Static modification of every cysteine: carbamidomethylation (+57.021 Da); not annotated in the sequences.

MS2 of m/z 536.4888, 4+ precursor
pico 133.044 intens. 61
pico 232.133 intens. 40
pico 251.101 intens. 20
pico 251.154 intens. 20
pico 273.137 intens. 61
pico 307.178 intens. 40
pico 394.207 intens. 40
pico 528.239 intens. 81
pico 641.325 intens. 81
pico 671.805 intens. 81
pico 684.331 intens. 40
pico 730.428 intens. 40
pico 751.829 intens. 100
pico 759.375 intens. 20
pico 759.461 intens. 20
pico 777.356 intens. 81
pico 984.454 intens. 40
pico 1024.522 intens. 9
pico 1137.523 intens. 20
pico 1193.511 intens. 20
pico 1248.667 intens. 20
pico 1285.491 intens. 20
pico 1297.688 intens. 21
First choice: M[+15.9949]HSVGICGSDVHYWEHGR (prob. 0.90)
Modified residues: oxidation on M1; Formula: C91H131N29O28S2; Calculated monoisotopic mass: 2141.9160 Da; Cleavages seen: 5 of 17; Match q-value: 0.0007; Observed mass: 2141.926 Da; Order taken from the database: M1-G5, G8-V11, H12-Y13, W14-R18
Fragment assignments:
- imm(C(cam)), 133.04
- b(5), 528.24
- b(6), 641.33
- y(11)^2, 671.81
- y(5), 684.33
- y(12)^2, 751.83
- y(7), 984.45

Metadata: Enzyme: trypsin.